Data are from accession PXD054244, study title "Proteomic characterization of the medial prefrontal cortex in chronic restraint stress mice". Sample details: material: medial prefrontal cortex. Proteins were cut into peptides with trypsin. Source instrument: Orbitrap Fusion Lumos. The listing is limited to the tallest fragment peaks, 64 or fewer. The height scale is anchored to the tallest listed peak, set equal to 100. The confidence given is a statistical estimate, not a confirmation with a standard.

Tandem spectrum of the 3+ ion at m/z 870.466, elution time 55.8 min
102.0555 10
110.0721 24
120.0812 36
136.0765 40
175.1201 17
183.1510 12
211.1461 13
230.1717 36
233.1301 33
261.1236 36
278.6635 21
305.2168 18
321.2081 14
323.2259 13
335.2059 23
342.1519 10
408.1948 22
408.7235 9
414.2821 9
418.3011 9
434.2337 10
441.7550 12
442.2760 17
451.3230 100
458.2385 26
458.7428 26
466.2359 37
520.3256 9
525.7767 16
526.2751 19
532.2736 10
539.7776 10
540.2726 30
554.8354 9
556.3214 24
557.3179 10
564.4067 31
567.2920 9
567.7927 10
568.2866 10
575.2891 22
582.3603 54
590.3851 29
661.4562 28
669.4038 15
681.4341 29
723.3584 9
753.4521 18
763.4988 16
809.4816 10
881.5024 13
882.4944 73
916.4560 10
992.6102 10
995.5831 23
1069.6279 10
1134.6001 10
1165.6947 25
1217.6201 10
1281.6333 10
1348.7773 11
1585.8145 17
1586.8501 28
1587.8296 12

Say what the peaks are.
451.3230 (y1 +K[TMTpro]) | 582.3603 (y2 +M) | 681.4341 (y3 +V) | 809.4816 (y4 +Q) | 1069.6279 (y6 +FI) | 442.2760 (b1 +[TMTpro]-H) | 556.3214 (b2 +N) | 278.6635 (b2^2) | 669.4038 (b3 +I) | 335.2059 (b3^2) | 408.7235 (b4^2 +M[Oxidation]) | 466.2359 (b5^2 +D) | 539.7776 (b6^2 +F) | 575.2891 (b7^2 +A) | 414.2821 (a1) | 408.1948 (internal-PYF) | 110.0721 (immonium H) | 120.0812 (immonium F) | 136.0765 (immonium Y) | 305.2168 (whole tag)

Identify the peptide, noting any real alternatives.
[TMTpro]-HNIM[Oxidation]DFAMPYFIQVMK[TMTpro] (firm, 98%)

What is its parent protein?
Clathrin heavy chain 1 (Cltc, Q68FD5), residues 1589 to 1604 (other genes whose proteins hold it: 1).